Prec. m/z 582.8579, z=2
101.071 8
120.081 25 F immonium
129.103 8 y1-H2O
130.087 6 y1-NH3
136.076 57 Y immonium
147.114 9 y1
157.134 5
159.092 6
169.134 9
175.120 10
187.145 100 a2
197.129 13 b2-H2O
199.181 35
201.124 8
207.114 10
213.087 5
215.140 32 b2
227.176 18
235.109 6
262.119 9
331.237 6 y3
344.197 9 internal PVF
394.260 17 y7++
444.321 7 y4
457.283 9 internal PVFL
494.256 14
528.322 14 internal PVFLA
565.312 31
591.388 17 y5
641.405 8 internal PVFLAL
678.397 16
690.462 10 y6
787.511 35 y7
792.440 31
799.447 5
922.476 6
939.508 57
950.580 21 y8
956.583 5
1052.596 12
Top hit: TIYPVFLALK [99%]
Calculated monoisotopic mass: 1163.6954 Da
Cleavages seen: 7 of 9
Likely co-fragmented peptide: ILFNLATFAR, 2+, precursor 583.34. Ions: y1 = 175.120 | b2 = 227.176 | y5 = 565.312 | y6 = 678.397 | y7 = 792.440 | y8 = 939.508 | y9 = 1052.596

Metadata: Sample: Saccharomyces cerevisiae. The sample: material: mitochondria; genotype: fmp40 deletion; method: Orbitrap Exploris 480, DDA positive mode. Proteolytic enzyme: trypsin. The spectra were recorded with HCD fragmentation.